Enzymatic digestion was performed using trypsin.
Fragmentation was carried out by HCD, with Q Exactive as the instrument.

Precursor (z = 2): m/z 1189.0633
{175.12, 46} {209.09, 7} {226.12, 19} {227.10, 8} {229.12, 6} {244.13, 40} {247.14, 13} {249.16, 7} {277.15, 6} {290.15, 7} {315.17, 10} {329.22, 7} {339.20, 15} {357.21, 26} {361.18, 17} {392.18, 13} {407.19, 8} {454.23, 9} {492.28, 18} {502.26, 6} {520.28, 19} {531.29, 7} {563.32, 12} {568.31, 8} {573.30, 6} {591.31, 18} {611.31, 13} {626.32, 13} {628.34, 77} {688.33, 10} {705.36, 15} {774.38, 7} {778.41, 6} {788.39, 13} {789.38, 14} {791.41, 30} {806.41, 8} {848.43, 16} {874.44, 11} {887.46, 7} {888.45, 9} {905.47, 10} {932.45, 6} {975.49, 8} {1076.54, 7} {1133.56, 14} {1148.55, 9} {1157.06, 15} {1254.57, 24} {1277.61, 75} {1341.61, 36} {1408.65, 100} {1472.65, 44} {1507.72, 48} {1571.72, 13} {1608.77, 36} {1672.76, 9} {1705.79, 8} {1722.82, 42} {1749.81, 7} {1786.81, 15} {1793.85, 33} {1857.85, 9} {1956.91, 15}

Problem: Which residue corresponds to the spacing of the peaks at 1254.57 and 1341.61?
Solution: The gap equals 87.04 and corresponds to serine (S), which has a residue mass of 87.03.

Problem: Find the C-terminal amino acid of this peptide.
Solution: Arginine, i.e. R.

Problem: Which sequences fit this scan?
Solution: KDLYANTVMSGGTTM(ox)YPGIADR, firm, 99%

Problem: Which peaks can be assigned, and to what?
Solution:
y1	175.12
b2-H2O	226.12
b2-NH3	227.10
int. DL	229.12
b2	244.13
int. LY-CO	249.16
int. LY	277.15
y2	290.15
int. NTV	315.17
a3	329.22
b3-H2O	339.20
b3	357.21
y3	361.18
int. DLY	392.18
int. PGIAD	454.23
a4	492.28
b4-H2O	502.26
b4	520.28
y5	531.29
a5	563.32
b5-H2O	573.30
b5	591.31
y6-NH3	611.31
y6	628.34
b6-NH3	688.33
b6	705.36
y7-NH3	774.38
a7	778.41
b7-H2O	788.39
b7-NH3	789.38
y7	791.41
b7	806.41
y8-CH4SO	874.44
b8-H2O	887.46
b8-NH3	888.45
b8	905.47
y9-CH4SO	975.49
y10-CH4SO	1076.54
y11-CH4SO	1133.56
prec-CH4SO 2+	1157.06
y12	1254.57
y13-CH4SO	1277.61
y13	1341.61
y14-CH4SO	1408.65
y14	1472.65
y15-CH4SO	1507.72
y15	1571.72
y16-CH4SO	1608.77
y16	1672.76
y17-CH4SO	1722.82
y17	1786.81
y18-CH4SO	1793.85
y18	1857.85
y19-CH4SO	1956.91